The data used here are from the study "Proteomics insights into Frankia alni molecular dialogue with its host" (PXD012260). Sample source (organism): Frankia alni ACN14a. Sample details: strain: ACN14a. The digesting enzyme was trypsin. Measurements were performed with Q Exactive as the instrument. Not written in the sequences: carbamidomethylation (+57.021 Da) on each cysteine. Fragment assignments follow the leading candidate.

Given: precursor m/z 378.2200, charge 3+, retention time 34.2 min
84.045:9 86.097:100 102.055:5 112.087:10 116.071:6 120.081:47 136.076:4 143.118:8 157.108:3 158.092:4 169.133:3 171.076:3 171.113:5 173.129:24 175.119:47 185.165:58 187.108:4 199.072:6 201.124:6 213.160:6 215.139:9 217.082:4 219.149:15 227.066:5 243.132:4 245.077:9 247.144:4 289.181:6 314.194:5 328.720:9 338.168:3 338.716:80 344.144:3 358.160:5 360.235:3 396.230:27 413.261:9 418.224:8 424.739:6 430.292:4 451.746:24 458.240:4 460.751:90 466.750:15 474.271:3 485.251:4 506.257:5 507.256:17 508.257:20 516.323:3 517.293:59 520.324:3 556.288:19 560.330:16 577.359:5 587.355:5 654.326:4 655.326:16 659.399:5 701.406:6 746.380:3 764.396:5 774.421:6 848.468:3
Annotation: 175.119 y1, 430.292 y3, 577.359 y4, 289.181 y4++, 338.716 y5++, 396.230 y6++, 460.751 y7++, 517.293 y8++, 213.160 b2, 157.108 y1-H2O, 158.092 y1-NH3, 314.194 y2-NH3, 413.261 y3-NH3, 560.330 y4-NH3, 659.399 y5-NH3, 774.421 y6-NH3, 451.746 y7-H2O++, 185.165 a2, 215.139 int. IE-CO, 217.082 int. ED-CO, 219.149 int. VF-CO, 227.066 int. ED-H2O, 243.132 int. IE, 245.077 int. ED, 247.144 int. VF, 344.144 int. EDV, 358.160 int. IED, 84.045 imm(E-H2O), 86.097 imm(L/I), 102.055 imm(E), 112.087 imm(R-NH3), 120.081 imm(F)
What it could be:
  VIEDVFVRR | confident, 99%
PTMs: none | Elemental formula: C51H85N15O14 | Calculated monoisotopic mass: 1131.6400 Da | Precursor mass error: -1.6 ppm | Intensity explained: 75% | Species: Frankia alni | Neutral mass: 1131.638 Da